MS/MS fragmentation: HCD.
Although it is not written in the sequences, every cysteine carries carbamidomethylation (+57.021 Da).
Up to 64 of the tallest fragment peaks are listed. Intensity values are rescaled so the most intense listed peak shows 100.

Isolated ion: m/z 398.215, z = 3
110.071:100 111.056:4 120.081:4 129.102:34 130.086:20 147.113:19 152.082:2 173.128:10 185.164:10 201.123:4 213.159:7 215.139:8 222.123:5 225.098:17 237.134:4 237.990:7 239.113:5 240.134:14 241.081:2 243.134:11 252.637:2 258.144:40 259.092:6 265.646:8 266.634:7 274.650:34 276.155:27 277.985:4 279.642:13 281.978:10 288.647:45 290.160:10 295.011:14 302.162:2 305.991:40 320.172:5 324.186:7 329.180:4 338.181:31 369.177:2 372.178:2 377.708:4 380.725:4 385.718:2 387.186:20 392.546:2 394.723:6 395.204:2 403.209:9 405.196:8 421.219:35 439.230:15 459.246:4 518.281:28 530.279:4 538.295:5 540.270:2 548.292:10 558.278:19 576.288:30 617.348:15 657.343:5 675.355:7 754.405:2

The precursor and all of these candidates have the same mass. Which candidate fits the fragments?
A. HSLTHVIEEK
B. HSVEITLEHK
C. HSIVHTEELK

The answer is A, HSLTHVIEEK.

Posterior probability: 99%
Peak annotations: 110.071 is Imm-H; 129.102 is y1-H2O; 130.086 is y1-NH3; 147.113 is y1; 173.128 is internal SL-CO; 185.164 is internal VI-CO; 201.123 is internal SL; 213.159 is internal VI; 215.139 is internal LT; 225.098 is b2; 237.134 is internal HV; 239.113 is internal TH; 241.081 is internal EE-H2O; 243.134 is internal IE; 258.144 is y2-H2O; 259.092 is internal EE; 276.155 is y2; 279.642 is b5-H2O++; 288.647 is b5++; 320.172 is b3-H2O; 329.180 is b6-H2O++; 338.181 is b3; 372.178 is internal IEE; 377.708 is y6++; 385.718 is b7-H2O++; 387.186 is y3-H2O; 394.723 is b7++; 405.196 is y3; 421.219 is b4-H2O; 439.230 is b4; 459.246 is b8++; 518.281 is y4; 548.292 is a5; 558.278 is b5-H2O; 576.288 is b5; 617.348 is y5; 657.343 is b6-H2O; 675.355 is b6; 754.405 is y6